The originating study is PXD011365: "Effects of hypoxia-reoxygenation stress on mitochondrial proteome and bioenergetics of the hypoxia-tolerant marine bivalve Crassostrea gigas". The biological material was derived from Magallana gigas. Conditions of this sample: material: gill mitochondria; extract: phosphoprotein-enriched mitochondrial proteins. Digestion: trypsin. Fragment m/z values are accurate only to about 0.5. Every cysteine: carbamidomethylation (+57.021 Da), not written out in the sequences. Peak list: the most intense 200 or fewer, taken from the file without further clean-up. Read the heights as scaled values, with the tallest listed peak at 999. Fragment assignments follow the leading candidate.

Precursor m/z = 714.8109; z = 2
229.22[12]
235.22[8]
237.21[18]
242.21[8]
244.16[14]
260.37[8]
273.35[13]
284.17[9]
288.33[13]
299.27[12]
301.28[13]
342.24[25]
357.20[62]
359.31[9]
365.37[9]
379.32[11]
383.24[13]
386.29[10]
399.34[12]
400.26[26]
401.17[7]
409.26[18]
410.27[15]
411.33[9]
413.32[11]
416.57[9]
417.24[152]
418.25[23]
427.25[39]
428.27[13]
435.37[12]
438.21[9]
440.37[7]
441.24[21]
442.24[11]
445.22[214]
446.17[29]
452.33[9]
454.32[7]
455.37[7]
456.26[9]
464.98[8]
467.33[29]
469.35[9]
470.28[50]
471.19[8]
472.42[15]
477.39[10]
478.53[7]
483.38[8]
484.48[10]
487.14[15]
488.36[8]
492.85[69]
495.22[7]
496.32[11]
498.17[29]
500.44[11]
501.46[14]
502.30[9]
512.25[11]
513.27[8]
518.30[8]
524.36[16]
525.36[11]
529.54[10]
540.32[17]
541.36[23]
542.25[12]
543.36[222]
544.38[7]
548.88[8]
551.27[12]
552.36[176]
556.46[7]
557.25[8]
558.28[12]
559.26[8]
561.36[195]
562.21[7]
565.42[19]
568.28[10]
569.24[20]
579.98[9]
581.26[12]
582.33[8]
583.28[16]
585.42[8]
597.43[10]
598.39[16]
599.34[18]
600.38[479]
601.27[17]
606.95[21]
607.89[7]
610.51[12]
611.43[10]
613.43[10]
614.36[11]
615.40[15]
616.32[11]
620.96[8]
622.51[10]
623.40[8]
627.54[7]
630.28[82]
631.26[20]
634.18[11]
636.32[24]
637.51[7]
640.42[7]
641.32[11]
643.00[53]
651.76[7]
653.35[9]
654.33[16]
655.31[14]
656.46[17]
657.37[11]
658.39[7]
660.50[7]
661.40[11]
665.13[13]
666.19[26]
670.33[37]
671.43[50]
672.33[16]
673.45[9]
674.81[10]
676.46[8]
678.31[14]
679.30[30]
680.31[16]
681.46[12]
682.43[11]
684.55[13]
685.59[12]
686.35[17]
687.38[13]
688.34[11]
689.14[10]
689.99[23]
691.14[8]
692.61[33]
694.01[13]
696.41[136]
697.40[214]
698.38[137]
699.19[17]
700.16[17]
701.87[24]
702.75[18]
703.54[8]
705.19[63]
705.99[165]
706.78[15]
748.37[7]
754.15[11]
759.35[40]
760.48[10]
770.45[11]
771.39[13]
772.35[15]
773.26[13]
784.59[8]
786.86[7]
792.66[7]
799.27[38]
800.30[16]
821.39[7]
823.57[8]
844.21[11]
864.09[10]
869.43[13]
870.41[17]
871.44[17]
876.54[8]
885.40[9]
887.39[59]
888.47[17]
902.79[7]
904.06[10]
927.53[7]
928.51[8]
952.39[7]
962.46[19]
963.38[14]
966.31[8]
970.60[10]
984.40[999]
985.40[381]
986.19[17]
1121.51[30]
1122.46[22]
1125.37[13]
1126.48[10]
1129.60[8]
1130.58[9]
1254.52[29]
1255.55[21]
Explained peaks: 467.33 (y3), 630.28 (y4), 759.35 (y5), 887.39 (y6), 984.40 (y7), 492.85 (y7++), 1121.51 (y8), 561.36 (y8++), 643.00 (y9++), 671.43 (y10++), 445.22 (b4), 670.33 (b6), 799.27 (b7), 1254.52 (b10), 552.36 (y8-H2O++), 427.25 (b4-H2O), 417.24 (a4), 705.99 (precursor-H2O++), 428.27 (b4-H2O 13C), 446.17 (b4 13C), 631.26 (y4 13C), 760.48 (y5 13C), 800.30 (b7 13C), 888.47 (y6 13C), 985.40 (y7 13C), 1122.46 (y8 13C), 1255.55 (b10 13C)
First choice: SGYHPQEYYER - 0.99
Mods: none | Chemical formula: C64H85N17O21 | Calculated monoisotopic mass: 1427.6106 Da | Precursor error: -2.3 ppm | Matched intensity: 47% | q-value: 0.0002 | Measured neutral mass: 1427.607 Da | Residues the ladder does not order: Y9-E10